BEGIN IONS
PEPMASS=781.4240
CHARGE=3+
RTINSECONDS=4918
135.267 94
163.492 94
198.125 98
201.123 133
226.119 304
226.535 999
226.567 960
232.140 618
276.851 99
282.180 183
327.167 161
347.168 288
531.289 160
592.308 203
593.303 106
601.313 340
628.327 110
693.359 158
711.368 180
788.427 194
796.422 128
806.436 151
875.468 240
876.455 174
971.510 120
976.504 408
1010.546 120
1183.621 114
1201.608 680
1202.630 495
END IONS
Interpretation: ISVPTSAGTLTIPQTSGSIALN(+0.98)GR
Confidence in the match: fairly high
PTMs: deamidation on N22
Chemical formula: C100H172N28O36
Error: +0.5 ppm
Matched intensity: 56%
Bonds covered: 8 of 23
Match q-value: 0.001
Protein: beta-galactosidase (FOMPIDRAFT_1152995, S8EYH2)
Assigned peaks: 198.13 [internal PQ-CO] | 201.12 [b2] | 226.12 [internal PQ] | 232.14 [y2] | 282.18 [b3-H2O] | 327.17 [internal PQT] | 347.17 [y3] | 531.29 [y5] | 592.31 [y12-H2O^2] | 601.31 [y12^2] | 788.43 [y8] | 796.42 [b9-H2O] | 806.44 [y16-H2O^2] | 875.47 [y9] | 976.50 [y10] | 1010.55 [b11-H2O] | 1183.62 [y12-H2O] | 1201.61 [y12]

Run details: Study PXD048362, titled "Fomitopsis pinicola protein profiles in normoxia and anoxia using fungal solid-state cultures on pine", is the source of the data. This sample is of Fomitopsis pinicola origin. The protein sample was treated with trypsin for digestion. The experiment used Orbitrap Exploris 480 as its mass spectrometer.